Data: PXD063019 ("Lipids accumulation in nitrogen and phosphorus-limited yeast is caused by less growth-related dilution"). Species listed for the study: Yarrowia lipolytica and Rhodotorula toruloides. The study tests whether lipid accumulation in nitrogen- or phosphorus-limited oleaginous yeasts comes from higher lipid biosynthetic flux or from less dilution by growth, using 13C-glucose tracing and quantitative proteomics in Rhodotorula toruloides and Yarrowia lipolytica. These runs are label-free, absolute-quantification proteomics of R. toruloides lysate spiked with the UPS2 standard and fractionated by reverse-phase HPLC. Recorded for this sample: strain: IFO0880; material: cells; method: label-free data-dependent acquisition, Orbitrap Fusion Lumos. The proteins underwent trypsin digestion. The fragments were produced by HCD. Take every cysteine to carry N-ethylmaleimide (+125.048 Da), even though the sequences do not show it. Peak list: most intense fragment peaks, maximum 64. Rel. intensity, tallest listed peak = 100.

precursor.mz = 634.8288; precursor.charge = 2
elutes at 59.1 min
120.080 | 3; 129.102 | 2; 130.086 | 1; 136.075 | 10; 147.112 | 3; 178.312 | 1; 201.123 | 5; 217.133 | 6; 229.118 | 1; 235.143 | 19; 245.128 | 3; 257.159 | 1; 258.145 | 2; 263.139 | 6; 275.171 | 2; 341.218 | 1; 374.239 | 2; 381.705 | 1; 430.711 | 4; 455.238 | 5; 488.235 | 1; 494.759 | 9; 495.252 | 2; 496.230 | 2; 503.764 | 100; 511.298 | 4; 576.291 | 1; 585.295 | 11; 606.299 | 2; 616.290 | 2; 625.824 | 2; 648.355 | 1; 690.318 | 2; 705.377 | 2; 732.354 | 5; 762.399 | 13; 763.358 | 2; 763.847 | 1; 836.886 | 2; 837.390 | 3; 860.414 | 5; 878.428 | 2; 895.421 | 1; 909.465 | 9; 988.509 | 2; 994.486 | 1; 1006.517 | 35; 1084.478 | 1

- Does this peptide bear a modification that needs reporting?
  None.

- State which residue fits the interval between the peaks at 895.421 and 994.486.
  For a gap of 99.065, the match is valine (V), with residue mass 99.068.

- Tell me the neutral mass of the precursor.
  Neutral mass: 1267.643 Da; formula: (m/z − 1.00728) × 2.

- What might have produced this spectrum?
  - VYPFGGHHVQK | 99%

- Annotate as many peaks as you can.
  120.08,imm. F
129.10,y1-H2O
130.09,y1-NH3
136.08,imm. Y
147.11,y1
235.14,a2
245.13,b2-H2O
257.16,y2-H2O
258.15,y2-NH3
263.14,b2
275.17,y2
374.24,y3
381.71,y7 2+
455.24,y8 2+
495.25,y9-NH3 2+
496.23,PFGGH internal
503.76,y9 2+
511.30,y4
585.30,y10 2+
625.82,parent-H2O 2+
648.36,y5
705.38,y6
762.40,y7
895.42,b8
909.47,y8
994.49,b9
1006.52,y9

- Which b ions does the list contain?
  b2, b8 and b9.

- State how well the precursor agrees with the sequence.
  Using the theoretical m/z of 634.8304, one obtains an error of -2.5 ppm.

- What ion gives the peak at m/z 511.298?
  m/z 511.298 is assigned as y4, that is, the last 4 residues (HVQK), charge 1+.